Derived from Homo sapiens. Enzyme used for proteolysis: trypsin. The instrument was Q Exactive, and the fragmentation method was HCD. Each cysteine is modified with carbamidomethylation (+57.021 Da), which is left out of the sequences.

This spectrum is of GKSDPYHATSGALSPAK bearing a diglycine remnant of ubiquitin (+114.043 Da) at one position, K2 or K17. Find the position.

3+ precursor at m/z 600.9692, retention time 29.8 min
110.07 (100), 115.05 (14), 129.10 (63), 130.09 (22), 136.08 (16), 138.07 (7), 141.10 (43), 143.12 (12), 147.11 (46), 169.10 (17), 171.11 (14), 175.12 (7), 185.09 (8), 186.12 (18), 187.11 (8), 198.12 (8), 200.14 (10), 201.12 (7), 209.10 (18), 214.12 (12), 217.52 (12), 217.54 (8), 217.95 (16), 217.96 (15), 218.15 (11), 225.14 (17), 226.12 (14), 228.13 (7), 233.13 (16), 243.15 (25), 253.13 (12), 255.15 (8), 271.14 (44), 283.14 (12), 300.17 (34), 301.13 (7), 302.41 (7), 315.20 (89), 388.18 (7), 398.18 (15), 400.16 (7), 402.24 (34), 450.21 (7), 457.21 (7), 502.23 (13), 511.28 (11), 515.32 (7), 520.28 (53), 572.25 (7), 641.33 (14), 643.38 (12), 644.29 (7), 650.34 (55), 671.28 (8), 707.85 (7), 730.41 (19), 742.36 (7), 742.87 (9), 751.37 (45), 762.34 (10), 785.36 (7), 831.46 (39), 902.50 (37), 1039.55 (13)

Looking at y3 at 315.20, y11++ at 520.28 and y13++ at 650.34, the match is with K2, not with K17. The modification lies on K2, hence GK[GG]SDPYHATSGALSPAK.

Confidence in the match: firm, 99%
Annotation: [(110.07, "H immonium"), (315.20, "y3"), (129.10, "y1-H2O"), (650.34, "y13++"), (520.28, "y11++"), (147.11, "y1"), (751.37, "y15++"), (141.10, "PA-CO internal"), (831.46, "y9"), (902.50, "y10"), (402.24, "y4"), (300.17, "b2"), (130.09, "y1-NH3"), (730.41, "y8"), (209.10, "HA internal"), (169.10, "PA internal"), (136.08, "Y immonium"), (398.18, "PYH internal"), (641.33, "y13-H2O++"), (1039.55, "y11"), (502.23, "b4"), (643.38, "y7"), (283.14, "b2-NH3"), (218.15, "y2"), (511.28, "y11-H2O++"), (200.14, "y2-H2O"), (762.34, "b6"), (742.87, "y15-H2O++ iso1"), (185.09, "SP internal"), (201.12, "y2-NH3"), (515.32, "y5"), (301.13, "YH internal"), (707.85, "y14++"), (450.21, "b7++"), (742.36, "y15-H2O++")]